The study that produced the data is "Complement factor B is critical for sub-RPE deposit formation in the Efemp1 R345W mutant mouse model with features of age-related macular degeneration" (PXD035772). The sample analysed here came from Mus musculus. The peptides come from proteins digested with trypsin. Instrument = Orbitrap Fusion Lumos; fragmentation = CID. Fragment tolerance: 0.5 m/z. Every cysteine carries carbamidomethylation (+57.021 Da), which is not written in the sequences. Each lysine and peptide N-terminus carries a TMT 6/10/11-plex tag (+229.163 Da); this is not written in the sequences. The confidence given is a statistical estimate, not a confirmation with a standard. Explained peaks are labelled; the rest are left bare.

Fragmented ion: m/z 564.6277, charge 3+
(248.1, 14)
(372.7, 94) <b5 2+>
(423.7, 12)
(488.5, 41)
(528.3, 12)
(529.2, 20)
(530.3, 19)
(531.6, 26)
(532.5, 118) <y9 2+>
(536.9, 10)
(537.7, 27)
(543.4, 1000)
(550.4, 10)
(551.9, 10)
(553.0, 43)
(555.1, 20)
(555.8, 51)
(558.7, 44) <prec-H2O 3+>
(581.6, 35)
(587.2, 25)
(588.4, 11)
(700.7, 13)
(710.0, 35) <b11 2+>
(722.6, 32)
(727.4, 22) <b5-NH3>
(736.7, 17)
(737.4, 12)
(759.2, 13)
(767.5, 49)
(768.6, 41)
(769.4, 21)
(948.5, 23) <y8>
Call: GERGDLQSQAM[Oxidation]VR
P(correct): 90%
Modifications: oxidation on M11
Chemical formula: C65[13C]4H119N22[15N]O24S
Precursor error: -0.6 ppm
Share of listed intensity explained: 18%
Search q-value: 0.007
Protein: Collagen alpha-1(XIV) chain (Col14a1, Q80X19)
Position in protein: 1606-1618
Observed mass: 1690.861 Da